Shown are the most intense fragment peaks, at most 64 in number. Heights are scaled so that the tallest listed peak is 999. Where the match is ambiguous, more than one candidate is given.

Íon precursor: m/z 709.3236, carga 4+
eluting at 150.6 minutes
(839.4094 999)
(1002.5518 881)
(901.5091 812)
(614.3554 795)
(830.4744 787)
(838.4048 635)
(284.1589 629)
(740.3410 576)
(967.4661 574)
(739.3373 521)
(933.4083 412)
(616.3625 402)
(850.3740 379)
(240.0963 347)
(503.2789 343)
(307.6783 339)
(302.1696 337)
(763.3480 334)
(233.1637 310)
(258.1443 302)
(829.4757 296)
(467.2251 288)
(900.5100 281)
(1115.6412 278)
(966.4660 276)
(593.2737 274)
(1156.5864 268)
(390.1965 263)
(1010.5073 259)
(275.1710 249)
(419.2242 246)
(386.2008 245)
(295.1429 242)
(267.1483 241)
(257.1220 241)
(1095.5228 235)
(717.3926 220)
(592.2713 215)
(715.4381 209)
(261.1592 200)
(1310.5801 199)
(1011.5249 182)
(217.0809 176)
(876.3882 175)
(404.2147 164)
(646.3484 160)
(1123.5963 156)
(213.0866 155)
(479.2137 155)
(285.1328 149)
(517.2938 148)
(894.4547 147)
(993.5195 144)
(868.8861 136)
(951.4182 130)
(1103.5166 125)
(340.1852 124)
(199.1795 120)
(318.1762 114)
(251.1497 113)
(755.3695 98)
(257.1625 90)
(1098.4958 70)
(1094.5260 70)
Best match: SEIHFFDGLGFHHPDFTSC[Methylthio]PIEQK 0.99
Error: +0.9 ppm | Intensity explained: 28% | Bonds covered: 14 of 23 | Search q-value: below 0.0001 | Protein: Probable mannosyltransferase KTR3 (KTR3, P38130) | Location: 342-365 | Neutral mass: 2833.265 Da
Identified fragments: 217.08 (b(2)+), 257.16 (y(2)-H2O+), 258.14 (y(2)-NH3+), 275.17 (y(2)+), 302.17 (a(3)+), 307.68 (y(5)++), 340.19 (int. PIE), 386.20 (y(3)-H2O+), 404.21 (y(3)+), 467.23 (b(4)+), 479.21 (int. GFHH), 517.29 (y(4)+), 614.36 (y(5)+), 763.35 (y(6)+), 850.37 (y(7)+), 868.89 (b(15)++), 876.39 (b(7)+), 933.41 (b(8)+), 951.42 (y(8)+), 1098.50 (y(9)+), 1103.52 (b(10)+), 1310.58 (y(11)+)

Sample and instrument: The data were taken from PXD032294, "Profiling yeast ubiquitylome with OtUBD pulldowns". Material from Saccharomyces cerevisiae was analysed. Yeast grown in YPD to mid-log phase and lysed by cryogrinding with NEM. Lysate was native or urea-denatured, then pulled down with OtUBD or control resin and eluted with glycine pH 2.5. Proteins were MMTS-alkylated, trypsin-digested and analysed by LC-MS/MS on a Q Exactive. Sample conditions: material: whole cell lysate, affinity pulldown eluate; medium: YPD; time: mid-exponential phase. Proteins were subjected to digestion with trypsin. Instrument: Q Exactive.